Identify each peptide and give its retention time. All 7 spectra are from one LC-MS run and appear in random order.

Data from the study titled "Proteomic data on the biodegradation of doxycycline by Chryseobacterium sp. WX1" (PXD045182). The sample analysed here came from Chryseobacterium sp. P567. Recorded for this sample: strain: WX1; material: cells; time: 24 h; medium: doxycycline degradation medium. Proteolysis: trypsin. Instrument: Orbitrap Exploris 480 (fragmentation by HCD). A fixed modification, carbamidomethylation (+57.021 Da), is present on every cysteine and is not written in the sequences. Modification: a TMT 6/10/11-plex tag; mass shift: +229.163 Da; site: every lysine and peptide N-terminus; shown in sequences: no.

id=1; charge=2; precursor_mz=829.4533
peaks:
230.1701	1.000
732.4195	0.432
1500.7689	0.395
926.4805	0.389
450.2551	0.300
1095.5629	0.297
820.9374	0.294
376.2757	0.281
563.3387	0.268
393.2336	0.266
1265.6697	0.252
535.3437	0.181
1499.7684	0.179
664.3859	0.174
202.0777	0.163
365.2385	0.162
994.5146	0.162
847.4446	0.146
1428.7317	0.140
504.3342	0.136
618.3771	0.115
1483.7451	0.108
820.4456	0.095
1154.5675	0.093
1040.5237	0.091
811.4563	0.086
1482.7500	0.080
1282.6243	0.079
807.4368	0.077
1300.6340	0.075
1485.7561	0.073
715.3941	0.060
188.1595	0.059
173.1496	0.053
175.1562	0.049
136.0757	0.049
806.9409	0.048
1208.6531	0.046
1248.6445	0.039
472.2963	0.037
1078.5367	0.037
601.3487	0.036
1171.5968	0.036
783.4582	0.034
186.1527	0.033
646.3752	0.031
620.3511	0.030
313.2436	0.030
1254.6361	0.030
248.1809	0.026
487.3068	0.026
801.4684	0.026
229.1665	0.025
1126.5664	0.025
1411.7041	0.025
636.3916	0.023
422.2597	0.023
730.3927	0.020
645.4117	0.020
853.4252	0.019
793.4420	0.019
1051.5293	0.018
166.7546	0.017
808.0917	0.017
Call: YGITFDNNQK
Assignment confidence: high, 99%
Fragment ions:
- whole tag, 230.1701
- y4, 732.4195
- b6, 926.4805
- b2, 450.2551
- y7, 1095.5629
- parent-NH3++, 820.9374
- y1, 376.2757
- b3, 563.3387
- b1, 393.2336
- y9, 1265.6697
- a3, 535.3437
- b4, 664.3859
- a1, 365.2385
- y6, 994.5146
- y5, 847.4446
- y2, 504.3342
- y3, 618.3771
- parent-H2O++, 820.4456
- b8, 1154.5675
- b7, 1040.5237
- b5, 811.4563
- b9, 1282.6243
- y4-NH3, 715.3941
- Imm-Y, 136.0757
- y8, 1208.6531
- y9-NH3, 1248.6445
- y7-NH3, 1078.5367
- y3-NH3, 601.3487
- a5, 783.4582
- b4-H2O, 646.3752
- a9, 1254.6361
- y2-NH3, 487.3068
- a8, 1126.5664
- a4, 636.3916
- a2, 422.2597
- b5-H2O, 793.4420
Retention time: 29.3 min

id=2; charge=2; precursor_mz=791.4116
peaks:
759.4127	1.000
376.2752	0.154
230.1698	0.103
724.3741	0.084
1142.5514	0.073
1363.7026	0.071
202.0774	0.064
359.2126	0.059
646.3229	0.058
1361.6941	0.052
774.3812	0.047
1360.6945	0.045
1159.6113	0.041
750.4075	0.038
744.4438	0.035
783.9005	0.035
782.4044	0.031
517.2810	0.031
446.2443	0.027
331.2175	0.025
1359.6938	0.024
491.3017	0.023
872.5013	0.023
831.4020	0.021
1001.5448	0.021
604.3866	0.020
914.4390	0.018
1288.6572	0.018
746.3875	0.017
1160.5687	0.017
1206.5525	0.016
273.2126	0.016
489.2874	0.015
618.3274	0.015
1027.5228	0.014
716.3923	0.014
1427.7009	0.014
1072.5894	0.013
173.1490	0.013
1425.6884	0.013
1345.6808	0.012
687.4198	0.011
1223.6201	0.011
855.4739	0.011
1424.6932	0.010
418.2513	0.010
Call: ESAEQGM(+15.99)LDK
Assignment confidence: high, 99%
Fragment ions:
- parent-CH4SO++, 759.4127
- y1, 376.2752
- whole tag, 230.1698
- b9-CH4SO, 1142.5514
- b1, 359.2126
- b4, 646.3229
- b5, 774.3812
- y9-CH4SO, 1159.6113
- y5-CH4SO, 744.4438
- parent-H2O++, 782.4044
- b3, 517.2810
- b2, 446.2443
- a1, 331.2175
- y2, 491.3017
- y6-CH4SO, 872.5013
- b6, 831.4020
- y7-CH4SO, 1001.5448
- y3, 604.3866
- b7-CH4SO, 914.4390
- a5, 746.3875
- b9, 1206.5525
- a3, 489.2874
- a4, 618.3274
- b8-CH4SO, 1027.5228
- y8-CH4SO, 1072.5894
- y4-CH4SO, 687.4198
- y9, 1223.6201
- a2, 418.2513
Retention time: 17.8 min

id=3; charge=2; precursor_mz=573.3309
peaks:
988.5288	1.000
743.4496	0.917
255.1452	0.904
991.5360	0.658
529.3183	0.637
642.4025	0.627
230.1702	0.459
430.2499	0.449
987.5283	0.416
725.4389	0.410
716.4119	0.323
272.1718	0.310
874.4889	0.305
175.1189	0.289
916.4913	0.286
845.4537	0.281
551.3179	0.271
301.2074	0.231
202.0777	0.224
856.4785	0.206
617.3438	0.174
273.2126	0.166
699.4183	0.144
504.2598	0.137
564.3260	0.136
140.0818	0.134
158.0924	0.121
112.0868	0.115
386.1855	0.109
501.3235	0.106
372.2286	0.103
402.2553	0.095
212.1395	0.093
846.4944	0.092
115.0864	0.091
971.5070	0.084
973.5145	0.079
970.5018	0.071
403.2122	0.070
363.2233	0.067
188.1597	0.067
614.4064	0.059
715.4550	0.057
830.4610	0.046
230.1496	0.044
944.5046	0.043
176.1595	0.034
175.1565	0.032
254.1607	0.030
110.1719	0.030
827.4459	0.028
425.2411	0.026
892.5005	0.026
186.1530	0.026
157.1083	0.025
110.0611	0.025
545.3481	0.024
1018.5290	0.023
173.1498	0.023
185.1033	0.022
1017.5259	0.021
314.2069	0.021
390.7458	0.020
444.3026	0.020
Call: AEVITMPR
Assignment confidence: high, 99%
Fragment ions:
- b5, 743.4496
- y2-NH3, 255.1452
- b3, 529.3183
- b4, 642.4025
- whole tag, 230.1702
- b2, 430.2499
- b5-H2O, 725.4389
- y6, 716.4119
- y2, 272.1718
- b6, 874.4889
- y1, 175.1189
- y7, 845.4537
- b1, 301.2074
- b6-H2O, 856.4785
- y5, 617.3438
- a1, 273.2126
- y4, 504.2598
- parent-H2O++, 564.3260
- y1-NH3, 158.0924
- Imm-R-NH3, 112.0868
- y3-NH3, 386.1855
- a3, 501.3235
- a2, 402.2553
- a6, 846.4944
- y3, 403.2122
- a4, 614.4064
- a5, 715.4550
- y2-H2O, 254.1607
- y7-H2O, 827.4459
- y1-H2O, 157.1083
- int(VIT), 314.2069
Retention time: 25.9 min

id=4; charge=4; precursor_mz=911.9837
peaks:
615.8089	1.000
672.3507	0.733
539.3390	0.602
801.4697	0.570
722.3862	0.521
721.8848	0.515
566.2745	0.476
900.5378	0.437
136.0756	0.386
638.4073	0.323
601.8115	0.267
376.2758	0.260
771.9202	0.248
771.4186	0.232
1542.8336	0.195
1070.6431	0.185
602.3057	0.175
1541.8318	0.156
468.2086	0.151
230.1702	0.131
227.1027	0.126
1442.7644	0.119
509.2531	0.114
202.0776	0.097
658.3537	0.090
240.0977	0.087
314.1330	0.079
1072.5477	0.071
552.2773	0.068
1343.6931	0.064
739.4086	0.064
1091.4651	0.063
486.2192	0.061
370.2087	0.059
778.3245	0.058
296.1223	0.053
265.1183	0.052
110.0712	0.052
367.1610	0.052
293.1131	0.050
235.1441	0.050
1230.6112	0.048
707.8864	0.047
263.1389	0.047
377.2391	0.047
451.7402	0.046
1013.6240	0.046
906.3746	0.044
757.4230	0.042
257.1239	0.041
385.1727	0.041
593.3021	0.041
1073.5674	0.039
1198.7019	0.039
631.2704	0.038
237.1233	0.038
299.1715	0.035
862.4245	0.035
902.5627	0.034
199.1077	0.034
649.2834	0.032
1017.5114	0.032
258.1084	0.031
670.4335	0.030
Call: FPQHYDNVLVVPESATYEQQGIVYVYK
Assignment confidence: high, 99%
Fragment ions:
- b8++, 615.8089
- b9++, 672.3507
- y2, 539.3390
- y4, 801.4697
- b4-NH3, 722.3862
- b10++, 721.8848
- b7++, 566.2745
- y5, 900.5378
- Imm-Y, 136.0756
- y3, 638.4073
- y1, 376.2758
- b11++ isotope, 771.9202
- b11++, 771.4186
- b11 isotope, 1542.8336
- y7, 1070.6431
- b11, 1541.8318
- whole tag, 230.1702
- int(PE), 227.1027
- b10, 1442.7644
- b6++, 509.2531
- int(EQ-H2O), 240.0977
- int(PES), 314.1330
- b9, 1343.6931
- b4, 739.4086
- int(PESAT), 486.2192
- b4++, 370.2087
- int(PES-H2O), 296.1223
- int(TY), 265.1183
- Imm-H, 110.0712
- int(YE), 293.1131
- int(VY-CO), 235.1441
- b8, 1230.6112
- int(VY), 263.1389
- b1, 377.2391
- b5++, 451.7402
- y6, 1013.6240
- int(QQ), 257.1239
- int(PESA), 385.1727
- y8, 1198.7019
- int(TY-CO), 237.1233
- int(QGI), 299.1715
- int(PE-CO), 199.1077
- int(PESATY), 649.2834
- int(EQ), 258.1084
Retention time: 39.8 min

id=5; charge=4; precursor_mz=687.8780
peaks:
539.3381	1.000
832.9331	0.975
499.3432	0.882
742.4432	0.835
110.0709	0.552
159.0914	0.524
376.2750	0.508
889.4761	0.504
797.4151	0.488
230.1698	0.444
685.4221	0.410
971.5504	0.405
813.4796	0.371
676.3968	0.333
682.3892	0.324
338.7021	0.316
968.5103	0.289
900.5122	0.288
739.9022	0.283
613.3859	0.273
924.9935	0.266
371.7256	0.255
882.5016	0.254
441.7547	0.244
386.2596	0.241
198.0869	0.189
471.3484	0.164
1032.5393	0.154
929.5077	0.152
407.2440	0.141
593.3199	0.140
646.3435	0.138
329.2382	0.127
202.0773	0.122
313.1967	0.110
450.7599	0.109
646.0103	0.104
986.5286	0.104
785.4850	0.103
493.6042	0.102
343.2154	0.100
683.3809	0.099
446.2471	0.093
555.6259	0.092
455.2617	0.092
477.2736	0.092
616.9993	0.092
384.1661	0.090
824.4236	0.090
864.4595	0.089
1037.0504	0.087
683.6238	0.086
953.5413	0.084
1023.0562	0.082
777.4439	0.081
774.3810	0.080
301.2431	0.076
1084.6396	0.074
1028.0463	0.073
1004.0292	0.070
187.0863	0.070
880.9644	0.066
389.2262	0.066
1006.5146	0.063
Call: VGIWGASALADDKDNTHYK
Assignment confidence: high, 99%
Fragment ions:
- y2, 539.3381
- y10++, 832.9331
- b3, 499.3432
- b5, 742.4432
- Imm-H, 110.0709
- Imm-W, 159.0914
- y1, 376.2750
- y11++, 889.4761
- y9++, 797.4151
- whole tag, 230.1698
- b4, 685.4221
- b8, 971.5504
- b6, 813.4796
- y3, 676.3968
- y7++, 682.3892
- y3++, 338.7021
- y13++, 968.5103
- b7, 900.5122
- y8++, 739.9022
- y12++, 924.9935
- b7-H2O, 882.5016
- b2, 386.2596
- a3, 471.3484
- y15++, 1032.5393
- b14++, 929.5077
- y11+++, 593.3199
- y13+++ isotope, 646.3435
- b1, 329.2382
- y13+++, 646.0103
- b15++, 986.5286
- a6, 785.4850
- y8+++, 493.6042
- parent-H2O++++, 683.3809
- y5++, 446.2471
- y10+++, 555.6259
- y7+++, 455.2617
- y12+++, 616.9993
- y10-NH3++, 824.4236
- b16++, 1037.0504
- parent-NH3++++, 683.6238
- b8-H2O, 953.5413
- y4, 777.4439
- a1, 301.2431
- b9, 1084.6396
- b16-H2O++, 1028.0463
- y14++, 1004.0292
- y11-NH3++, 880.9644
- y4++, 389.2262
- y6, 1006.5146
Retention time: 33.8 min

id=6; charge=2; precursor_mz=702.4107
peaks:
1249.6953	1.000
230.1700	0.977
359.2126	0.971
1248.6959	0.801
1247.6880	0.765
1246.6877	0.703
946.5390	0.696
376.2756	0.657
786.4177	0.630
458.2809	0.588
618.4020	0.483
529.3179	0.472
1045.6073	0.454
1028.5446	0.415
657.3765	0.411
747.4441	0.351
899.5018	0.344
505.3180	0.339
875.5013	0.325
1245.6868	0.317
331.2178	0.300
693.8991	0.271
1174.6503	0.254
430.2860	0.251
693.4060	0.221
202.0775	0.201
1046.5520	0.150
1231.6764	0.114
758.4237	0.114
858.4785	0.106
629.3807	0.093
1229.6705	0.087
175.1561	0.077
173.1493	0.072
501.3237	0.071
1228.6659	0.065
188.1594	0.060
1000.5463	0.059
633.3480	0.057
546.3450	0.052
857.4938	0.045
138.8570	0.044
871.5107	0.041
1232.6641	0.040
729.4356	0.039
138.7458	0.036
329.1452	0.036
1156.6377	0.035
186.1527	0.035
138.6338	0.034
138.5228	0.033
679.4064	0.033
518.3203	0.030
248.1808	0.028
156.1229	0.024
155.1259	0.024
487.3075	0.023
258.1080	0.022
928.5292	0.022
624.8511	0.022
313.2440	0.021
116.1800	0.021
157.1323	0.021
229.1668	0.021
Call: EVAQELEK
Assignment confidence: high, 99%
Fragment ions:
- whole tag, 230.1700
- b1, 359.2126
- y6, 946.5390
- y1, 376.2756
- b5, 786.4177
- b2, 458.2809
- y3, 618.4020
- b3, 529.3179
- y7, 1045.6073
- b7, 1028.5446
- b4, 657.3765
- y4, 747.4441
- b6, 899.5018
- y2, 505.3180
- y5, 875.5013
- a1, 331.2178
- parent-NH3++, 693.8991
- a2, 430.2860
- parent-H2O++, 693.4060
- a5, 758.4237
- y5-NH3, 858.4785
- a4, 629.3807
- a3, 501.3237
- a7, 1000.5463
- y5-H2O, 857.4938
- a6, 871.5107
- y4-H2O, 729.4356
- int(AQE), 329.1452
- y2-H2O, 487.3075
- int(QE), 258.1080
- y6-H2O, 928.5292
Retention time: 24.7 min

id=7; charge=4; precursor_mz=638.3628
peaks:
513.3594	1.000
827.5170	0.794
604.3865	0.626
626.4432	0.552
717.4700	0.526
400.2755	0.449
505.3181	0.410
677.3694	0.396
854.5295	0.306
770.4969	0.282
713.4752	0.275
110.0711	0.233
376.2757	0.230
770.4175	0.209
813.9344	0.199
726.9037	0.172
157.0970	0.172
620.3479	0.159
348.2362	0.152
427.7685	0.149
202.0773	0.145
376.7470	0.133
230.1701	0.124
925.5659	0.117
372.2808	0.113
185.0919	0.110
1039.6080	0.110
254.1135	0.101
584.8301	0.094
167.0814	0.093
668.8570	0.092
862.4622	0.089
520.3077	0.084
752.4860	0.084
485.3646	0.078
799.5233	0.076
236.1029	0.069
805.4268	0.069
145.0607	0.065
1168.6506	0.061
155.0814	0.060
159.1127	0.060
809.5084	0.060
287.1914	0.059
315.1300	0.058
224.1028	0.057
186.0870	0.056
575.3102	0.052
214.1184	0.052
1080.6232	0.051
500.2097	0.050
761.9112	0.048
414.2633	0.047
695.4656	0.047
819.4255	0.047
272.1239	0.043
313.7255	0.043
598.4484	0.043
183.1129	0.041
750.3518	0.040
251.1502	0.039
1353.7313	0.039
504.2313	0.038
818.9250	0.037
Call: GIILSGGPSSVNAENAHLVEK
Assignment confidence: high, 99%
Fragment ions:
- b3, 513.3594
- b7, 827.5170
- y3, 604.3865
- b4, 626.4432
- y4, 717.4700
- b2, 400.2755
- y2, 505.3181
- y10++, 677.3694
- y5, 854.5295
- b6, 770.4969
- b5, 713.4752
- Imm-H, 110.0711
- y1, 376.2757
- y12++, 770.4175
- y13++, 813.9344
- y11++, 726.9037
- int(PS-CO), 157.0970
- y9++, 620.3479
- y5++, 427.7685
- whole tag, 230.1701
- y6, 925.5659
- a2, 372.2808
- int(PS), 185.0919
- y7, 1039.6080
- int(PSS-H2O), 254.1135
- y8++, 584.8301
- int(PS-H2O), 167.0814
- y10-NH3++, 668.8570
- y14++, 862.4622
- y7++, 520.3077
- b6-H2O, 752.4860
- a3, 485.3646
- a7, 799.5233
- y13-NH3++, 805.4268
- int(SG), 145.0607
- y8, 1168.6506
- int(GP), 155.0814
- b7-H2O, 809.5084
- b1, 287.1914
- int(NAE), 315.1300
- int(NA), 186.0870
- y14+++, 575.3102
- int(VN), 214.1184
- b10-H2O, 1080.6232
- y12-NH3++, 761.9112
- b5-H2O, 695.4656
- int(PSS), 272.1239
- a4, 598.4484
- int(HL), 251.1502
- y10, 1353.7313
Retention time: 32.7 min